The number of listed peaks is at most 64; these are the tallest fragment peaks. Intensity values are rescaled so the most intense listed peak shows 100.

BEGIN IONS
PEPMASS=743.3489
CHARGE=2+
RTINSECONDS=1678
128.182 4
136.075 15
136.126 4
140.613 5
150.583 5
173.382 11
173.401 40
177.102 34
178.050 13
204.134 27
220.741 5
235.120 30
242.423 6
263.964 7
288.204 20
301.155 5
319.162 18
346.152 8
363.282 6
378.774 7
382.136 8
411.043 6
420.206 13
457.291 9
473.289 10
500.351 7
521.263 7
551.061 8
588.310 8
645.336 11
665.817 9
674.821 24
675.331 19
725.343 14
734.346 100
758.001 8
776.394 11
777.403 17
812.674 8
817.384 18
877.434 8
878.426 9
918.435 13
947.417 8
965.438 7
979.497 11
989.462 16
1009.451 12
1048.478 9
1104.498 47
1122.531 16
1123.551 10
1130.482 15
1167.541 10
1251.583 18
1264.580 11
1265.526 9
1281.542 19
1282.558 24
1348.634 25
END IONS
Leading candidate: HPELMDEITTN[Deamidated]GK 0.99
Modified residues: deamidation on N11 | Monoisotopic mass: 1484.6817 Da | Mass error: +1.0 ppm | Bond coverage: 9 of 12 | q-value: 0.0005 | Protein: ATP synthase subunit alpha (atpA, A0A0D8FX63) | Location: 472-484 | Observed mass: 1484.683 Da | Order not shown by the fragments: D6-I8, G12-K13
Assigned peaks: y2+ 204.134 | b2+ 235.120 | y3+ 319.162 | b3-H2O+ 346.152 | y4+ 420.206 | y5+ 521.263 | y12-H2O++ 665.817 | y12++ 674.821 | p-H2O++ 734.346 | y8+ 878.426 | b8-H2O+ 947.417 | b8+ 965.438 | y9+ 1009.451 | b9-H2O+ 1048.478 | y10+ 1122.531 | b10+ 1167.541 | y11+ 1251.583 | b11-NH3+ 1265.526 | b11+ 1282.558 | y12+ 1348.634

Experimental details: Origin (species): Ferrimicrobium acidiphilum DSM 19497. Sample conditions: run type: fraction series; strain: DSM 19497; material: cells; fraction: basic reverse phase fraction 04. enzyme=trypsin. Setup: Orbitrap Fusion, HCD.